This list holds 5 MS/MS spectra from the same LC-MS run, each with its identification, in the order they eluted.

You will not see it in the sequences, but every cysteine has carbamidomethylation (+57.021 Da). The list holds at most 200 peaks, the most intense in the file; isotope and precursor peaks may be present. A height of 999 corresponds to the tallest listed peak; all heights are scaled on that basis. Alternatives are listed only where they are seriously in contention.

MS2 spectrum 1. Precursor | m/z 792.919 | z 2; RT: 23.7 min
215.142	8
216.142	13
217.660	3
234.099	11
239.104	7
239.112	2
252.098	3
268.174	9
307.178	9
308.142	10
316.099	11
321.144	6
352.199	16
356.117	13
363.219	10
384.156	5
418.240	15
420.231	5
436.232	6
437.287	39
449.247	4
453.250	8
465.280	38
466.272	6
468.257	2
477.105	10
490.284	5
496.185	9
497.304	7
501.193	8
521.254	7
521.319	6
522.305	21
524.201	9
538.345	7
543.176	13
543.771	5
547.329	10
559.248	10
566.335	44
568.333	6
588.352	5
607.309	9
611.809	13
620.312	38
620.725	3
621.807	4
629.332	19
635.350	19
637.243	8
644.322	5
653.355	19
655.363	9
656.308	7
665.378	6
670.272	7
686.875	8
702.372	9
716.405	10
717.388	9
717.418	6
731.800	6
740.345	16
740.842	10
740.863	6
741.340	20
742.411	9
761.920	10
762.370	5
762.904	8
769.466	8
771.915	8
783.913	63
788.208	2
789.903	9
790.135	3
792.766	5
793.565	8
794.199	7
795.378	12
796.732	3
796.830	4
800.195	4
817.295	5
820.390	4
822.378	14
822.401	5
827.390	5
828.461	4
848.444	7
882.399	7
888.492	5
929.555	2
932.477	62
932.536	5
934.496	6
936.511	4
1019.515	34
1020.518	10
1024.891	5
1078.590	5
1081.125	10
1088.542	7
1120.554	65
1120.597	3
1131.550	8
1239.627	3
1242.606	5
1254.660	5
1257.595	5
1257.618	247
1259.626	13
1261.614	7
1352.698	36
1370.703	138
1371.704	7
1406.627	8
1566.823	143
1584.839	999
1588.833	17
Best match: TLIHTSSEQVASGVR (0.90)
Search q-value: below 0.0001; Precursor neutral mass: 1583.823 Da; Residues the ladder does not order: T1-L2, S7-E8, V10-A11, S12-R15
Peak assignments: y4 = 418.24 | y6 = 588.35 | y7 = 716.41 | y9 = 932.48 | y10 = 1019.52 | y11 = 1120.55 | y12 = 1257.62 | y13 = 1370.70 | b2 = 215.14 | b4 = 465.28 | b5 = 566.34 | b6 = 653.36 | y12-H2O = 1239.63 | y12-H2O++ = 620.31 | y13-H2O = 1352.70 | b6-H2O = 635.35 | a4 = 437.29 | parent-H2O++ = 783.91 | parent = 1584.84 | int(IHT) = 352.20 | y10 isotope = 1020.52 | y13 isotope = 1371.70

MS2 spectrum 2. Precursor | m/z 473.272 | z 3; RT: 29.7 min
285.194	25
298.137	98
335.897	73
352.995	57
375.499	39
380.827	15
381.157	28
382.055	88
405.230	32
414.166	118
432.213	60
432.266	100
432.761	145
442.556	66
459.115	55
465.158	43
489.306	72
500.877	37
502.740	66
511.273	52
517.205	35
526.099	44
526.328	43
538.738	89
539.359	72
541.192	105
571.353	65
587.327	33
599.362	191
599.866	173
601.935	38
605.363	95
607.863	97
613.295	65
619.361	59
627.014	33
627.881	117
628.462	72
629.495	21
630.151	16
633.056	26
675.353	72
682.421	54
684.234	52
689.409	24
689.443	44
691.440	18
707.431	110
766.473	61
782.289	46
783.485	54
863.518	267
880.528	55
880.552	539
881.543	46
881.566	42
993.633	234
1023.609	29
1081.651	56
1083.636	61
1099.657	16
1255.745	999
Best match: YGGFLPGIRPGKR (0.90)
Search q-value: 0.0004; Precursor neutral mass: 1416.794 Da; Residues the ladder does not order: G3-F4, G7-R13
Peak assignments: y7 = 783.49 | y8 = 880.55 | y9 = 993.63 | y11++ = 599.36 | y12++ = 627.88 | y7-NH3 = 766.47 | y8-NH3 = 863.52 | y8-NH3++ = 432.27 | y12-NH3++ = 619.36 | y11++ isotope = 599.87

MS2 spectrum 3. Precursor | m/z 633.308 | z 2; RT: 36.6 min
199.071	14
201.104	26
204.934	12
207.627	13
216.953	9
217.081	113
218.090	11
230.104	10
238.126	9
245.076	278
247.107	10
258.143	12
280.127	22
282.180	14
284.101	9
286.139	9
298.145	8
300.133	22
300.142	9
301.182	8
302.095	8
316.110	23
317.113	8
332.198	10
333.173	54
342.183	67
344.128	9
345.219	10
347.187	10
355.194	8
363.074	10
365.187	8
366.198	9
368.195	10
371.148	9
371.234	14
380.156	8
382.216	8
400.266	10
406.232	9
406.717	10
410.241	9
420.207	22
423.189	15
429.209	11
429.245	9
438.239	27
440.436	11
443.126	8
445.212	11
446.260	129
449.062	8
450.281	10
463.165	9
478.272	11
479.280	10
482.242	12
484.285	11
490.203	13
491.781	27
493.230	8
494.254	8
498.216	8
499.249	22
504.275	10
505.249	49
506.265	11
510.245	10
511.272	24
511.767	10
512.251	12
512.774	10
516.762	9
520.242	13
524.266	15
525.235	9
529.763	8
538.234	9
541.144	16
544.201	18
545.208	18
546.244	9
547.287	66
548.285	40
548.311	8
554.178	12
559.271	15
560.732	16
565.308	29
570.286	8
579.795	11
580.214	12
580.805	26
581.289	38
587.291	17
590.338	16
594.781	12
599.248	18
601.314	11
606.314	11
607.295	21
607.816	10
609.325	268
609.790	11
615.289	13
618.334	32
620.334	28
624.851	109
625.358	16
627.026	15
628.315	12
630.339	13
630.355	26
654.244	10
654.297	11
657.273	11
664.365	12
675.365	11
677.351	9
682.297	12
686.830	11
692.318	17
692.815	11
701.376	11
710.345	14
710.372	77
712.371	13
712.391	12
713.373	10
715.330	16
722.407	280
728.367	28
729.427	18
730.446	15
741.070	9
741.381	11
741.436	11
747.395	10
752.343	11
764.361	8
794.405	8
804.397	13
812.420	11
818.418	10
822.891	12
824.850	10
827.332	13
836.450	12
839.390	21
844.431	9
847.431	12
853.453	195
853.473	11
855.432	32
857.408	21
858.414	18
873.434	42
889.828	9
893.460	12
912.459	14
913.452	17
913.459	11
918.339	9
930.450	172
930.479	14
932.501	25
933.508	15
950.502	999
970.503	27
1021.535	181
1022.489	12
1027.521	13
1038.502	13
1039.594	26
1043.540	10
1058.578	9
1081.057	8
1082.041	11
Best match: DEAPMLYIGEK (0.99)
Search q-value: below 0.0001; Precursor neutral mass: 1264.601 Da; Residues the ladder does not order: D1-E2, G9-K11
Peak assignments: y3 = 333.17 | y4 = 446.26 | y5 = 609.33 | y6 = 722.41 | y7 = 853.45 | y8 = 950.50 | y9 = 1021.54 | y9++ = 511.27 | b2 = 245.08 | b3 = 316.11 | b5 = 544.20 | y2-H2O = 258.14 | y8-H2O = 932.50 | a2 = 217.08 | int(PML) = 342.18 | int(PMLY) = 505.25 | int(PMLYI) = 618.33 | b3 isotope = 317.11 | y8-H2O isotope = 933.51

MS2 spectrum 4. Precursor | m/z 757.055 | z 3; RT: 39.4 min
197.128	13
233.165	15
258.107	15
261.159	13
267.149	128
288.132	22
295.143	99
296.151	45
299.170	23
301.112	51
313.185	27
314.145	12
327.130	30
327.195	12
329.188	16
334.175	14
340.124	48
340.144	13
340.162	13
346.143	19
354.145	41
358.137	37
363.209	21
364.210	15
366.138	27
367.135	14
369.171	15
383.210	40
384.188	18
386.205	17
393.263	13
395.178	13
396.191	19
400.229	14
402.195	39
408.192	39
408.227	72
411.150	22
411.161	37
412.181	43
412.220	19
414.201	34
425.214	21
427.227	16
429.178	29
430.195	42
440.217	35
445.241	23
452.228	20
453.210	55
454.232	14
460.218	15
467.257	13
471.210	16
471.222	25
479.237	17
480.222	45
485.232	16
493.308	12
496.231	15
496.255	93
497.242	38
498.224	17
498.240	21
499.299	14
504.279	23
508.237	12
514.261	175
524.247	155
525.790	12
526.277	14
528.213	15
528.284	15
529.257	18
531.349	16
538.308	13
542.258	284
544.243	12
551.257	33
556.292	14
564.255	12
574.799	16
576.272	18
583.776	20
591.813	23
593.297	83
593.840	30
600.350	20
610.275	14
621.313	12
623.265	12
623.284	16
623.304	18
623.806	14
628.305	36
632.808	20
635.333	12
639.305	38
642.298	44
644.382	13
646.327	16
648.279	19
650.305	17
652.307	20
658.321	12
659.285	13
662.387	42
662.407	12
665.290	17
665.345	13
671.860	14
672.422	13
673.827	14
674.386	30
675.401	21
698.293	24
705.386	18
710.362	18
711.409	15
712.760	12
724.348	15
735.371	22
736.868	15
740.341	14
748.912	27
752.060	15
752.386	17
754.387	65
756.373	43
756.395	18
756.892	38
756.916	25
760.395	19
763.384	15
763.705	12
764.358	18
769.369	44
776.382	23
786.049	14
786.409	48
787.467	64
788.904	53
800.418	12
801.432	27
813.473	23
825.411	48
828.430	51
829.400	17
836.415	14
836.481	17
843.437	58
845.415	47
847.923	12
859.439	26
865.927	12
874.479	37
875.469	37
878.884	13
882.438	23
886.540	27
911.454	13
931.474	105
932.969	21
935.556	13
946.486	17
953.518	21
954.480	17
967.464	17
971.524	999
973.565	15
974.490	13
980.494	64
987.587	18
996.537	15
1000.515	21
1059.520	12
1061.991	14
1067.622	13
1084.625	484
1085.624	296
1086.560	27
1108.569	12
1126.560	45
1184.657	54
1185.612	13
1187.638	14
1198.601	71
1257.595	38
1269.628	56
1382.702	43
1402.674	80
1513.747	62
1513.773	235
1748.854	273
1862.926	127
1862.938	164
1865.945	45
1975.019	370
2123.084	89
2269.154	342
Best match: FFILGDGHLAAFHGGETVGPAR (0.99)
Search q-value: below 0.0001; Precursor neutral mass: 2268.143 Da; Residues the ladder does not order: G5-D6, A11-F12, G15-E16, G19-R22
Peak assignments: y4 = 400.23 | y5 = 499.30 | y6 = 600.35 | y8 = 786.41 | y9 = 843.44 | y10 = 980.49 | y12 = 1198.60 | y13 = 1269.63 | y13++ = 635.33 | y14 = 1382.70 | y15++ = 760.40 | y16++ = 788.90 | y18 = 1748.85 | y19++ = 931.47 | y19+++ = 621.31 | y20 = 1975.02 | b2 = 295.14 | b3 = 408.23 | b9 = 1000.52 | y4-NH3 = 383.21 | y8-NH3 = 769.37 | y9-H2O = 825.41 | y18-H2O++ = 865.93 | a2 = 267.15 | parent = 2269.15 | int(GDGH) = 367.14

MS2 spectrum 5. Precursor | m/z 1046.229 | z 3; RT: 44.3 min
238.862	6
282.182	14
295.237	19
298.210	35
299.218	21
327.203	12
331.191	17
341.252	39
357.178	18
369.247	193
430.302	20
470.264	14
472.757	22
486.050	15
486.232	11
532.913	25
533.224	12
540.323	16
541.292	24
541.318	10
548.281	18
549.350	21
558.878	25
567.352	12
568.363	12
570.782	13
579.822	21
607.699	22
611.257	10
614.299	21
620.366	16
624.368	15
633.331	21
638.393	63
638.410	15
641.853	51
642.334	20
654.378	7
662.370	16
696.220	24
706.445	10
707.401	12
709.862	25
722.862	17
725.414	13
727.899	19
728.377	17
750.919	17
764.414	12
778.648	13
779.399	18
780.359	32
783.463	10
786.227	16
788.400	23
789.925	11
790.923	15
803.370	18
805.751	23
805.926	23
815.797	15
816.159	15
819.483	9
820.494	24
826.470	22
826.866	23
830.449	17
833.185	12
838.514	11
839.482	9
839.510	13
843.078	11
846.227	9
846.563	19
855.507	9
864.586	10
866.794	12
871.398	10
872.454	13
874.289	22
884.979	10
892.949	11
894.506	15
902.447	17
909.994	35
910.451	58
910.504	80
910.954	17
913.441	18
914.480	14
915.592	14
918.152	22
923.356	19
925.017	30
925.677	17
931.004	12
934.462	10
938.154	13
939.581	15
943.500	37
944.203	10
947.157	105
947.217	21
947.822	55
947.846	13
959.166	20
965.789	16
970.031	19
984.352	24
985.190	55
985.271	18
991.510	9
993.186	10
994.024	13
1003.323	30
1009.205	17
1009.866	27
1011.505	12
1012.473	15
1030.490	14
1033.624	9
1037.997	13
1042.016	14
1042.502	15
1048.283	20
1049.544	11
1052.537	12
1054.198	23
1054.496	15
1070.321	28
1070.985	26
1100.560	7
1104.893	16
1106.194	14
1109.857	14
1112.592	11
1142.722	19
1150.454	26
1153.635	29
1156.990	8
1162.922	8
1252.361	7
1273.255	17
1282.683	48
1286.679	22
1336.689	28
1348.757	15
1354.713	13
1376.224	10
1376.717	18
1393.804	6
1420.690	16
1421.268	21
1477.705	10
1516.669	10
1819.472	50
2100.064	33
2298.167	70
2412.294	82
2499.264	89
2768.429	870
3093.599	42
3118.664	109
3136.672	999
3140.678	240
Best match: LAIAPTASISIICGGTSAGIEPIPANIYTHK (0.90)
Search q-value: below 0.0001; Precursor neutral mass: 3135.665 Da; Residues the ladder does not order: L1-I3, P5-T6, S10-G14, G15-T16, S17-I20, P22-I23, P24-N26, Y28-K31
Peak assignments: y4 = 548.28 | y5++ = 331.19 | y8 = 943.50 | y10 = 1153.64 | y11 = 1282.68 | y11++ = 641.85 | y15++ = 805.93 | y17++ = 884.98 | y23 = 2412.29 | y24 = 2499.26 | y27 = 2768.43 | y28+++ = 947.16 | b3 = 298.21 | b4 = 369.25 | b6 = 567.35 | b7 = 638.39 | b8 = 725.41 | b9 = 838.51 | y11-NH3++ = 633.33 | y27-NH3++ = 1376.22 | b6-H2O = 549.35 | b7-H2O = 620.37 | b8-H2O = 707.40 | b9-H2O = 820.49 | a4 = 341.25 | parent = 3136.67 | int(IAP) = 282.18 | int(PTAS) = 357.18 | int(PTASI) = 470.26 | y27-NH3++ isotope = 1376.72

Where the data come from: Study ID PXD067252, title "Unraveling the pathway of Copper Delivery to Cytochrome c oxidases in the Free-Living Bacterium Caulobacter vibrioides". Biological source: Caulobacter vibrioides NA1000. Sample conditions: strain: NA1000; material: whole cells. Digestion was done with trypsin. The mass spectrometer was timsTOF Pro.